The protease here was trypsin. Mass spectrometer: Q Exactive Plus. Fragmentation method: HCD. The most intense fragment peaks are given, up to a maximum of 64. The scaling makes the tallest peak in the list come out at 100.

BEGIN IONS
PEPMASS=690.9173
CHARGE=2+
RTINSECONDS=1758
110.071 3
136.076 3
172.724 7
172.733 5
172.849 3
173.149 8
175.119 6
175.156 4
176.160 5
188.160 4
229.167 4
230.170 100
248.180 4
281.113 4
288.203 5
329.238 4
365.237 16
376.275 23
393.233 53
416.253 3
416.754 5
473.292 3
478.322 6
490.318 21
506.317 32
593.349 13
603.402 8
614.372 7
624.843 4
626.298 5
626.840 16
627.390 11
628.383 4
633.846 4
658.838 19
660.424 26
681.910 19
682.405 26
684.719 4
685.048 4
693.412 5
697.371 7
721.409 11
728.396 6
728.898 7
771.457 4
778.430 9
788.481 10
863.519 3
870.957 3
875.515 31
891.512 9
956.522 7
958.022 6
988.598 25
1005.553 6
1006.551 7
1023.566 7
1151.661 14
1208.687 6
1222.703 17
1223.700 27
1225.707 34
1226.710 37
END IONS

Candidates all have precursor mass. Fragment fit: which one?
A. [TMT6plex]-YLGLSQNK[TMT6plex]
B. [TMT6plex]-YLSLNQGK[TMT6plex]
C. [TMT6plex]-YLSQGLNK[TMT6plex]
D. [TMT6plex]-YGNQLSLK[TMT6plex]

Chosen: C ([TMT6plex]-YLSQGLNK[TMT6plex]).

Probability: 99%
Ion assignments:
136.076	imm. Y
230.170	cleaved tag
365.237	a_1
376.275	y_1
393.233	b_1
473.292	y_2-NH3
478.322	a_2
490.318	y_2
506.317	b_2
593.349	b_3
603.402	y_3
660.424	y_4
681.910	prec-H2O^2
682.405	prec-NH3^2
693.412	a_4
721.409	b_4
771.457	y_5-NH3
778.430	b_5
788.481	y_5
863.519	a_6
875.515	y_6
891.512	b_6
988.598	y_7
1005.553	b_7
1006.551	b_7+i